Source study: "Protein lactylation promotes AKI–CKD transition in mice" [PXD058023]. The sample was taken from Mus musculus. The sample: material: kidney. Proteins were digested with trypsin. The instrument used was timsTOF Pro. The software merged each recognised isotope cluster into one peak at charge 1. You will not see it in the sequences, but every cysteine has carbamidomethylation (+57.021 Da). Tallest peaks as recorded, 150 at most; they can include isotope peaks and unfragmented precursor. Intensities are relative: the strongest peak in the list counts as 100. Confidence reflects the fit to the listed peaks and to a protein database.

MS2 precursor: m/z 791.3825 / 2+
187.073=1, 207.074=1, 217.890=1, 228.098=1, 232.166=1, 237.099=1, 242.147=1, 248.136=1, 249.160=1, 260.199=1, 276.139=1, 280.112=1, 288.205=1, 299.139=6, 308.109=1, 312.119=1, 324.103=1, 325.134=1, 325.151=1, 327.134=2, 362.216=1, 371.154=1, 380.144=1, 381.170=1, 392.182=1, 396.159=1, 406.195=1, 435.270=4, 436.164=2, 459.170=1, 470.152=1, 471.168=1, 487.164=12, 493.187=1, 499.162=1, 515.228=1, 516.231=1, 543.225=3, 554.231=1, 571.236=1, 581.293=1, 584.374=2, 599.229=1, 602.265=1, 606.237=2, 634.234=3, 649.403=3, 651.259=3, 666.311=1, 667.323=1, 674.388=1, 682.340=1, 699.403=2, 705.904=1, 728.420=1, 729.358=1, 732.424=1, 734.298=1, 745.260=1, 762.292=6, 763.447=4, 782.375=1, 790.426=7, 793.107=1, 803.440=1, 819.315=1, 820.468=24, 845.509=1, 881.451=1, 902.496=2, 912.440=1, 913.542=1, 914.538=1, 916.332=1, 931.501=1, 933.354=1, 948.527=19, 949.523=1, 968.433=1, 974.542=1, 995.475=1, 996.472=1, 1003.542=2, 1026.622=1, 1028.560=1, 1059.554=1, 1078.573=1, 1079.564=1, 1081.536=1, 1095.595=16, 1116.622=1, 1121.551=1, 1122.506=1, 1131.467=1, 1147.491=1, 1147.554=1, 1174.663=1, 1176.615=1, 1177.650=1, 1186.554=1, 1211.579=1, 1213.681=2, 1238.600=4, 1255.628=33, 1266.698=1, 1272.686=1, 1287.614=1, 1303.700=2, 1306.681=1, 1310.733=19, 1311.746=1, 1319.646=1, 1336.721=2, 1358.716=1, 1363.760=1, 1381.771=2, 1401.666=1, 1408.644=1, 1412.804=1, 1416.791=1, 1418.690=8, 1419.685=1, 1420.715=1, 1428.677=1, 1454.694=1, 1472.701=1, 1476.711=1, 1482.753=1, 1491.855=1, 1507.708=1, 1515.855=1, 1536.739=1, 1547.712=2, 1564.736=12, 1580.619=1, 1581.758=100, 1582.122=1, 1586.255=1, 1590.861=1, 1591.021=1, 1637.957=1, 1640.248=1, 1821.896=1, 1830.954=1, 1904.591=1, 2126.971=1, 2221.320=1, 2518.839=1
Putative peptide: YYCFQGNK[hydroxyisobutyryl]FLR (0.90)
Mods: hydroxyisobutyrylation on K8
Monoisotopic mass: 1580.7446 Da
Bonds covered: 9 of 10
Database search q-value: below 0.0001
Precursor neutral mass: 1580.750 Da
Peak assignments: int. CF-CO 280.112 | y2 288.205 | a2 299.139 | int. CF 308.109 | int. YC 324.103 | b2 327.134 | y3 435.270 | int. CFQ 436.164 | a3 459.170 | int. YCF 471.168 | b3 487.164 | int. CFQG 493.187 | int. YCFQ 599.229 | a4 606.237 | b4 634.234 | y4 649.403 | a5 734.298 | b5-NH3 745.260 | b5 762.292 | y5 763.447 | prec-H2O++ 782.375 | y6-NH3 803.440 | b6 819.315 | y6 820.468 | b7-NH3 916.332 | y7-NH3 931.501 | b7 933.354 | y7 948.527 | y7 isotope 949.523 | y8-NH3 1078.573 | y8 1095.595 | b8 1147.491 | y9-NH3 1238.600 | y9 1255.628 | y10-NH3 1401.666 | y10 1418.690 | y10 isotope 1419.685 | prec 1581.758